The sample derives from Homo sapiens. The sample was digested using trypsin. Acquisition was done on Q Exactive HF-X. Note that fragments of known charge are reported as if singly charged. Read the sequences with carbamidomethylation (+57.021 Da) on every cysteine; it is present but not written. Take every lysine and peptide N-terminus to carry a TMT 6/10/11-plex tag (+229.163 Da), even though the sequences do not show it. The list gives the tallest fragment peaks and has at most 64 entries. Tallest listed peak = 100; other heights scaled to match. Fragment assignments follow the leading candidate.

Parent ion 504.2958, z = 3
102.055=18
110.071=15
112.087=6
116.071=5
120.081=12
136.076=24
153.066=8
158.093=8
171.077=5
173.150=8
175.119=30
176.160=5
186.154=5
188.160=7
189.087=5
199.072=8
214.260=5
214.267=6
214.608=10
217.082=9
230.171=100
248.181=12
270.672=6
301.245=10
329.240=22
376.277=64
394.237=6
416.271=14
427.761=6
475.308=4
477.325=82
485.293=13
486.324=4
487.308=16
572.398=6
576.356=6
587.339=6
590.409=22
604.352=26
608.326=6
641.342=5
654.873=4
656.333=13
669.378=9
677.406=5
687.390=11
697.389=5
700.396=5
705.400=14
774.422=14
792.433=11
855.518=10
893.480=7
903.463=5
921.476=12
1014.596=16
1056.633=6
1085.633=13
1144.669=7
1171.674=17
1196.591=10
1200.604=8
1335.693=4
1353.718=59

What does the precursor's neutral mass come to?
Taking the proton mass 1.00728 off the m/z and then multiplying by 3 gives 1509.866 Da.

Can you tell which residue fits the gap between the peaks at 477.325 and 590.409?
Observed difference: 113.084. Matching residue: leucine or isoleucine (L/I). Residue mass: 113.084.

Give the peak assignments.
376.28 -> y(1) +K | 477.33 -> y(2) +T | 590.41 -> y(3) +L | 329.24 -> b(1) +V | 416.27 -> b(2) +S | 604.35 -> b(4) +ST | 705.40 -> b(5) +T | 792.43 -> b(6) +S | 921.48 -> b(7) +E | 572.40 -> y(3)-H2O | 485.29 -> b(3)-H2O | 687.39 -> b(5)-H2O | 774.42 -> b(6)-H2O | 903.46 -> b(7)-H2O | 301.25 -> a(1) | 475.31 -> a(3) | 576.36 -> a(4) | 677.41 -> a(5) | 893.48 -> a(7) | 102.06 -> E immonium | 230.17 -> intact tag

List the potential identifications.
  VSSTTSELTK [0.99]

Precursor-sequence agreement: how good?
Referenced to the computed m/z of 504.2958, the error is 0.0 ppm.